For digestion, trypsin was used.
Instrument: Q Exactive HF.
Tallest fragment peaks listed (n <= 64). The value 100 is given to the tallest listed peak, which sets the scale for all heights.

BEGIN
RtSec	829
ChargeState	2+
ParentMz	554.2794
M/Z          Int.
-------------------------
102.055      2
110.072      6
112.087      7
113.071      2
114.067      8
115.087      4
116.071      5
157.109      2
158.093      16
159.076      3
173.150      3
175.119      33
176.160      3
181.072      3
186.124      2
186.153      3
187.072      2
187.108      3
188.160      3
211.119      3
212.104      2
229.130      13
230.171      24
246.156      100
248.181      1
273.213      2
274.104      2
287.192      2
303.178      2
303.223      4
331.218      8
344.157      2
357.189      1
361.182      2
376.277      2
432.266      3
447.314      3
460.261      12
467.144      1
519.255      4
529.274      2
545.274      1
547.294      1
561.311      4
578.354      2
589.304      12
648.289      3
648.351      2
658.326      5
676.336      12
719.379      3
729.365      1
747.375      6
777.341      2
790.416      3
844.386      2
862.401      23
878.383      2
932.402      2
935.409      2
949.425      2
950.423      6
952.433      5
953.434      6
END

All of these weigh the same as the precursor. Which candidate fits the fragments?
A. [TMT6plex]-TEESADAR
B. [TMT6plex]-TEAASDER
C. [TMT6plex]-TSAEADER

[TMT6plex]-TEESADAR, labeled A.

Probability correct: 99%
Peak labels:
| m/z | ion |
|---|---|
| 102.055 | immonium E |
| 112.087 | immonium R-NH3 |
| 157.109 | y1-H2O |
| 158.093 | y1-NH3 |
| 159.076 | int SA |
| 175.119 | y1 |
| 187.072 | int AD |
| 229.130 | y2-NH3 |
| 230.171 | cleaved tag |
| 246.156 | y2 |
| 274.104 | int SAD |
| 303.223 | a1 |
| 331.218 | b1 |
| 344.157 | y3-NH3 |
| 361.182 | y3 |
| 432.266 | a2 |
| 460.261 | b2 |
| 519.255 | y5 |
| 545.274 | precursor-H2O++ |
| 561.311 | a3 |
| 589.304 | b3 |
| 658.326 | b4-H2O |
| 676.336 | b4 |
| 719.379 | a5 |
| 729.365 | b5-H2O |
| 747.375 | b5 |
| 777.341 | y7 |
| 844.386 | b6-H2O |
| 862.401 | b6 |